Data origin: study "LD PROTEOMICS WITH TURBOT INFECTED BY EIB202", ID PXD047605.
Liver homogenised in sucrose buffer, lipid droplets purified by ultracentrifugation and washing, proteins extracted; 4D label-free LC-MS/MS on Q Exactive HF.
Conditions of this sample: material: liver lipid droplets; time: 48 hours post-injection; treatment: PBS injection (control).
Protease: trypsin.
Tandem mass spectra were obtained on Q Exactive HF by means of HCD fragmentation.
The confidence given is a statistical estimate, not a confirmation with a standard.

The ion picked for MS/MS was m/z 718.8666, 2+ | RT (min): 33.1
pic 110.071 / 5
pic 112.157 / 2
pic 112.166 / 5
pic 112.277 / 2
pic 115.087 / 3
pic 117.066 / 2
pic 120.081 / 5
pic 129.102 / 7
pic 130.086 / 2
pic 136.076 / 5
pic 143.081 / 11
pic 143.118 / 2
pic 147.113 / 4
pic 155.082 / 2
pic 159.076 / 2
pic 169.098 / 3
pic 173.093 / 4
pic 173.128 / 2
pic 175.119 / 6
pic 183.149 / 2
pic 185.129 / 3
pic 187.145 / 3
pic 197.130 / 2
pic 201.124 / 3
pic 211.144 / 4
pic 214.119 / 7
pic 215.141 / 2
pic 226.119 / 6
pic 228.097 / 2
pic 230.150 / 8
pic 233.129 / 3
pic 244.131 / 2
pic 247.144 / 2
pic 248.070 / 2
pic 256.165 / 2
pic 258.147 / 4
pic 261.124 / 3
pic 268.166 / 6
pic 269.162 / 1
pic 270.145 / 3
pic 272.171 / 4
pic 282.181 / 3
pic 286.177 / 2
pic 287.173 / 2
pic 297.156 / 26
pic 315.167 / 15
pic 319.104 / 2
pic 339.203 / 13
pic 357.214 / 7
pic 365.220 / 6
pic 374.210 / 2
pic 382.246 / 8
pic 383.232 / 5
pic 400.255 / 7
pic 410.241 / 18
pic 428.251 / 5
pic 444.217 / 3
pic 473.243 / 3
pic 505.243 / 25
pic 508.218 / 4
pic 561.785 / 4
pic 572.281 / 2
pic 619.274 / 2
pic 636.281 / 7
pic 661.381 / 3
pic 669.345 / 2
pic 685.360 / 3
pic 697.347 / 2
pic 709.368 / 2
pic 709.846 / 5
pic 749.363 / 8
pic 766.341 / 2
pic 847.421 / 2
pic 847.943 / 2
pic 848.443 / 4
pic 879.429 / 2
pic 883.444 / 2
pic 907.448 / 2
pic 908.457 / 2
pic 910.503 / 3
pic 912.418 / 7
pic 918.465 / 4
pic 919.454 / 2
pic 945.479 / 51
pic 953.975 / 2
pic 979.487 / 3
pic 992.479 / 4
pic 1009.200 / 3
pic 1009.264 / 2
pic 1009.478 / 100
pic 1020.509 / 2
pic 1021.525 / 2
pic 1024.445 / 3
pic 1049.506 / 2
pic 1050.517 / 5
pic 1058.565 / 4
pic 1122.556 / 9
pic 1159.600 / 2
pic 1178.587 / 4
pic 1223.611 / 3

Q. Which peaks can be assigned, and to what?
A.
115.087 a2
136.076 Imm-Y
143.081 b2
155.082 internal-AT-H2O
173.093 internal-AT
175.119 y1
183.149 internal-LP-CO
187.145 internal-TL-CO
197.130 internal-TL-H2O
211.144 internal-LP
214.119 b3
215.141 internal-TL
226.119 internal-AAT-H2O
233.129 internal-PY-CO
244.131 internal-AAT
261.124 internal-PY
268.166 internal-ATL-H2O
286.177 internal-ATL
287.173 a4
297.156 b4-H2O
315.167 b4
357.214 internal-AATL
374.210 internal-LPY
383.232 internal-ATLP
400.255 a5
410.241 b5-H2O
428.251 b5
473.243 y8-CH4SO++
505.243 y8++
508.218 y4
561.785 y9++
572.281 y5-CH4SO
636.281 y5
685.360 y6-CH4SO
749.363 y6
912.418 y7
945.479 y8-CH4SO
1009.478 y8
1058.565 y9-CH4SO
1122.556 y9
1223.611 y10

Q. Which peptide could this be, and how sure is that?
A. AAATLPYLQGM[Oxidation]ER
Estimated confidence: 99%
Close rivals: none found

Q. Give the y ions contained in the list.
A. y1, y4, y5, y6, y7, y8, y9 and y10.

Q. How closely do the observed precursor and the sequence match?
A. Error in ppm: +4.0 (calculated m/z 718.8638).

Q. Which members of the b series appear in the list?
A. b2, b3, b4 and b5.

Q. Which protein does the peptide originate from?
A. Peroxisomal bifunctional enzyme (SMAX5B_018545, A0A2U9C8T0), residues 238 to 250; it is shared, with other genes numbering 2.